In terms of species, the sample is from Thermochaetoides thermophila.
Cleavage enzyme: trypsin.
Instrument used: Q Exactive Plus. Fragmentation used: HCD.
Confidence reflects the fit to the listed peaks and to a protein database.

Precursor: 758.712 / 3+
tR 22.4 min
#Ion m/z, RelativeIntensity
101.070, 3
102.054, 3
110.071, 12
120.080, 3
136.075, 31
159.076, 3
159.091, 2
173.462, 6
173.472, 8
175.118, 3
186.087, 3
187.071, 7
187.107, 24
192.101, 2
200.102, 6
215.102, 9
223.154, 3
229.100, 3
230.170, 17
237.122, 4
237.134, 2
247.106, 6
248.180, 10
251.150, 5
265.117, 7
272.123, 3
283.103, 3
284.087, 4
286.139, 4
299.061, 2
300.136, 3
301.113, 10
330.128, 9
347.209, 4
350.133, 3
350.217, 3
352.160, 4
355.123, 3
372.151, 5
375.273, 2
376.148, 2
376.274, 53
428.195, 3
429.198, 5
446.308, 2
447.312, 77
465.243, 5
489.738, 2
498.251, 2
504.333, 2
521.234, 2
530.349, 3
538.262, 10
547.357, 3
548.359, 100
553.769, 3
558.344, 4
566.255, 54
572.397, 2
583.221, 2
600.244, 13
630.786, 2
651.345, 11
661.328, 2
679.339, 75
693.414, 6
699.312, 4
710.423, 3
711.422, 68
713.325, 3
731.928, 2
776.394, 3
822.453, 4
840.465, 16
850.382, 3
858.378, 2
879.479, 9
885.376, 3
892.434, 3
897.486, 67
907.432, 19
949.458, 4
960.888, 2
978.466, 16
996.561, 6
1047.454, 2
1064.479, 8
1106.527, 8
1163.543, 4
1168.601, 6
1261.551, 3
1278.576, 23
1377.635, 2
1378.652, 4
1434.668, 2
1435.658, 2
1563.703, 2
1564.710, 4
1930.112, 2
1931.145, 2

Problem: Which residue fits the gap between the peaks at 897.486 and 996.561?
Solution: The gap amounts to 99.075; the matching residue is valine (V) at residue mass 99.068.

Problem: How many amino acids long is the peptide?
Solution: Residue count: 19.

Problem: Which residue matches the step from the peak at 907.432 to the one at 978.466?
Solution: The gap comes to 71.034. The residue that fits is alanine (A), residue mass 71.037.

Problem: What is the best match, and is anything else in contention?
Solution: DVDVHIPMAQGDVGEYTAK[+229.1629] (0.99)

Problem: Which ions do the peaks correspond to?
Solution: 101.070 [Imm-Q]; 102.054 [Imm-E]; 110.071 [Imm-H]; 136.075 [Imm-Y]; 159.076 [internal GE-CO]; 186.087 [internal QG]; 187.071 [internal GE]; 187.107 [a2]; 200.102 [internal AQ]; 215.102 [b2]; 223.154 [internal HI-CO]; 229.100 [internal PM]; 230.170 [intact tag]; 237.122 [internal YT-CO]; 237.134 [internal VH]; 247.106 [internal YT-H2O]; 251.150 [internal HI]; 265.117 [internal YT]; 272.123 [internal GDV]; 286.139 [internal VGE]; 300.136 [internal PMA]; 301.113 [internal QGD]; 330.128 [b3]; 347.209 [y4-H2O++]; 350.133 [internal GEY]; 350.217 [internal VHI]; 352.160 [internal DVH]; 372.151 [internal AQGD]; 376.274 [y1]; 428.195 [internal PMAQ]; 429.198 [b4]; 447.312 [y2]; 465.243 [internal DVHI]; 489.738 [b9++]; 530.349 [y3-H2O]; 538.262 [a5]; 548.359 [y3]; 553.769 [b10++]; 566.255 [b5]; 600.244 [internal PMAQGD]; 630.786 [b12-H2O++]; 651.345 [a6]; 661.328 [b6-H2O]; 679.339 [b6]; 693.414 [y4-H2O]; 711.422 [y4]; 776.394 [b7]; 822.453 [y5-H2O]; 840.465 [y5]; 879.479 [y6-H2O]; 897.486 [y6]; 907.432 [b8]; 978.466 [b9]; 996.561 [y7]; 1106.527 [b10]; 1163.543 [b11]; 1168.601 [y9]; 1261.551 [b12-NH3]; 1278.576 [b12]; 1377.635 [b13]; 1434.668 [b14]; 1563.703 [b15]; 1564.710 [b15 13C]

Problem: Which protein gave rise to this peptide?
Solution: Branched-chain-amino-acid aminotransferase (CTHT_0062930, G0SE93, Chaetomium thermophilum), residues 372 to 390.

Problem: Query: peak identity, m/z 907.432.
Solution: The ion observed at m/z 907.432 is b8. It represents the first 8 residues (DVDVHIPM), charge 1+.

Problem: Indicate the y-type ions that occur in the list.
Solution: y1, y2, y3, y4, y5, y6, y7 and y9.